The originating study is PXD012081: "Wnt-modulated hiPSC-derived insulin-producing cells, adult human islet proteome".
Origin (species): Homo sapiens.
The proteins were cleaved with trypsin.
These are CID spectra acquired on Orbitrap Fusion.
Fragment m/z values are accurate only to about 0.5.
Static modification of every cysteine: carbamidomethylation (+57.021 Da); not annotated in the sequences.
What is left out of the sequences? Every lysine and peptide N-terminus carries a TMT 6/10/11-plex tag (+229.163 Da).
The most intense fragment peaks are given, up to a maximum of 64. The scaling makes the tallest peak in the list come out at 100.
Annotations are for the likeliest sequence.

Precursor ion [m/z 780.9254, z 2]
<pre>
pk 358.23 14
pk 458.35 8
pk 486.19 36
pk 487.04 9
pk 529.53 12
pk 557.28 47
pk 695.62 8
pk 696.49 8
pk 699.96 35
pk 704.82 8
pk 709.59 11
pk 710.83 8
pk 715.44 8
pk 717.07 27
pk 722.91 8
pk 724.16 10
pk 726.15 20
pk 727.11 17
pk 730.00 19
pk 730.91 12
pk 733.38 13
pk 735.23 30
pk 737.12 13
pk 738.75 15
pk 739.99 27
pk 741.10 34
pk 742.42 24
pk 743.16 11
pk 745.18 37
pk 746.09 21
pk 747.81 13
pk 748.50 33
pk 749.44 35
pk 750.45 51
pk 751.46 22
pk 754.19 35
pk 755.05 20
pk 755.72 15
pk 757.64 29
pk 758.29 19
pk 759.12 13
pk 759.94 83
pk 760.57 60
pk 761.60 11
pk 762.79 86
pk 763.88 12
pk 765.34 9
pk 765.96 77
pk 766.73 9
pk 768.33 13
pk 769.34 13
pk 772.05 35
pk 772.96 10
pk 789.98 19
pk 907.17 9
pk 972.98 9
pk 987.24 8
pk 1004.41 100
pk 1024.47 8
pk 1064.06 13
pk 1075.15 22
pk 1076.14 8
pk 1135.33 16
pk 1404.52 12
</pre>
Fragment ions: 907.17 is y9, 1004.41 is y10, 358.23 is b1, 486.19 is b2, 557.28 is b3, 1135.33 is b9, 458.35 is a2, 772.05 is prec-H2O++, 487.04 is b2 13C
Leading candidate: QQAPGPQQAPGPR
Reliability: highly likely, 90%
Modified residues: only the fixed ones
Precursor mass error: -0.6 ppm
Explained intensity: 19%
Bonds covered: 5 of 12
Source protein: Y-box-binding protein 2 (YBX2, Q9Y2T7)
Residues: 330-342
Taxon: Homo sapiens
Neutral mass: 1559.836 Da